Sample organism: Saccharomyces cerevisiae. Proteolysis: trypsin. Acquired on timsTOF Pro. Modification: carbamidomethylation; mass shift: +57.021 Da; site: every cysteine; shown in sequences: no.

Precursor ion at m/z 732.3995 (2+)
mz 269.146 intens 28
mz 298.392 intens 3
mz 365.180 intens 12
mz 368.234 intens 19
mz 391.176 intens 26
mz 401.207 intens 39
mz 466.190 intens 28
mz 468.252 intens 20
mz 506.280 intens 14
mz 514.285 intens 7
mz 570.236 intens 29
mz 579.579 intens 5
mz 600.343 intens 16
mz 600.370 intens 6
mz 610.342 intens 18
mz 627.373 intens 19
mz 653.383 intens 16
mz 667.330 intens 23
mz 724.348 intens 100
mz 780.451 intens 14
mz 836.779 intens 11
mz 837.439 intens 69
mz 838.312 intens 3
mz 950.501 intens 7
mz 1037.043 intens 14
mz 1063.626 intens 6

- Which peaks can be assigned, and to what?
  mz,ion
391.176,y3+
401.207,b4+
514.285,b5+
627.373,b6+
667.330,y5+
724.348,y6+
837.439,y7+
950.501,y8+

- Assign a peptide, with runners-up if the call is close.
  EAVTLLLGYLEDK
Reliability: 0.99